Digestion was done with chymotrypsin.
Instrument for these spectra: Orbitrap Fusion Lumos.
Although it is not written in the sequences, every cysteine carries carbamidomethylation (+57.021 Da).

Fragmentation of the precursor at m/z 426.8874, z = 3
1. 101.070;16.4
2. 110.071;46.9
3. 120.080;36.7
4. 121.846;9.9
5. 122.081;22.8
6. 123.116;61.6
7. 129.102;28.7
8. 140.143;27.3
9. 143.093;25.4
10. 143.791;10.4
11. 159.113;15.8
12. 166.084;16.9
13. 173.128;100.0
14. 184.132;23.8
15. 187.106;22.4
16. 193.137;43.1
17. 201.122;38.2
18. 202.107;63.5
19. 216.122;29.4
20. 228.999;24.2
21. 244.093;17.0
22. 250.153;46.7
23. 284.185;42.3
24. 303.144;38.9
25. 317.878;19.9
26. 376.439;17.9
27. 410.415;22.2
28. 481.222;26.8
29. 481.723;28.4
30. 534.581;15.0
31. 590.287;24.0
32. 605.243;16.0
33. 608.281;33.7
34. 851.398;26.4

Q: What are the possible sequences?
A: VSLQDKTGFHF
Match confidence: 99%

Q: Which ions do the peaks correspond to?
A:
mz,ion
101.070,imm Q
110.071,imm H
120.080,imm F
159.113,a2
166.084,y1
187.106,b2
303.144,y2
481.222,y8-H2O^2
481.723,y8-NH3^2
590.287,y10^2
608.281,y5
851.398,y7

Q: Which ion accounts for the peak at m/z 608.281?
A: m/z 608.281 is y5: the last 5 residues (TGFHF), charge 1+.

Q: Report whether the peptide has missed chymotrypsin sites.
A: 2, located after L3 and F9.

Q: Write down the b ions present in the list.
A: b2.